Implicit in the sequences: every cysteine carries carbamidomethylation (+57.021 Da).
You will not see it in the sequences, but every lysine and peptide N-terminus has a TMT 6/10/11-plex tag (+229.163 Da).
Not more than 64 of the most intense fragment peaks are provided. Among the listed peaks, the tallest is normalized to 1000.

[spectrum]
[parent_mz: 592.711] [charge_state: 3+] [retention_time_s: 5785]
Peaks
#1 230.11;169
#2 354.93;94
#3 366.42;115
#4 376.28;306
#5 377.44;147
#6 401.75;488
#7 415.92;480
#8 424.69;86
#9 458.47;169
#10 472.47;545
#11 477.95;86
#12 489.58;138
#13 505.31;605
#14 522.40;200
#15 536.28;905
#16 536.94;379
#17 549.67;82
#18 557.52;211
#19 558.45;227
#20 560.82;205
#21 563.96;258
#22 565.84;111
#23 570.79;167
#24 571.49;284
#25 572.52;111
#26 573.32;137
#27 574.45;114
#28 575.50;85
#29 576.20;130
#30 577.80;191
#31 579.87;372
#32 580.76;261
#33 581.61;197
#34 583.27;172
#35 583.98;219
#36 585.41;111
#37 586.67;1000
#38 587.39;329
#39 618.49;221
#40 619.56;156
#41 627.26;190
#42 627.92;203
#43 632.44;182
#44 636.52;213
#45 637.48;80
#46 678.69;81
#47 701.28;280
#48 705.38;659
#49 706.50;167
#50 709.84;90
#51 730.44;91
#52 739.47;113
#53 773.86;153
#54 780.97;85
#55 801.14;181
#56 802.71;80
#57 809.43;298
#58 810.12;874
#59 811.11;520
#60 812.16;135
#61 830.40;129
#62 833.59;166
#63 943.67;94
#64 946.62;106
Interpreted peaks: 366.42 b3++, 376.28 y1+, 415.92 b4++, 472.47 b5++, 505.31 y2+, 536.28 b6++, 579.87 b7++, 586.67 precursor-H2O+++, 587.39 b1+, 618.49 y3+, 636.52 b8++, 705.38 y4+, 706.50 y4+ iso1, 943.67 b5+, 946.62 y6+
Assignment: KGSVLQSIEK (99%)
Modified residues: only the fixed ones | Calculated monoisotopic mass: 1775.1125 Da | Bond coverage: 8 of 9 | Neutral mass: 1775.111 Da | Order not shown by the fragments: G2-S3

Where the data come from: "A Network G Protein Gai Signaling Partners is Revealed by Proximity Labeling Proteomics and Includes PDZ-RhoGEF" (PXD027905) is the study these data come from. The sample comes from Homo sapiens. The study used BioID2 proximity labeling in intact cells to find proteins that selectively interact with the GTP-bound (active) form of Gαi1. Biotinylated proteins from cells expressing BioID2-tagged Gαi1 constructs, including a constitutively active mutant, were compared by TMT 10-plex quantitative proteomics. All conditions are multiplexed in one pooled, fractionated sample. Proteolysis was carried out with trypsin. MS2 spectra: CID, acquired on Orbitrap Fusion. Low-resolution MS/MS; allow 0.5 m/z on fragment masses.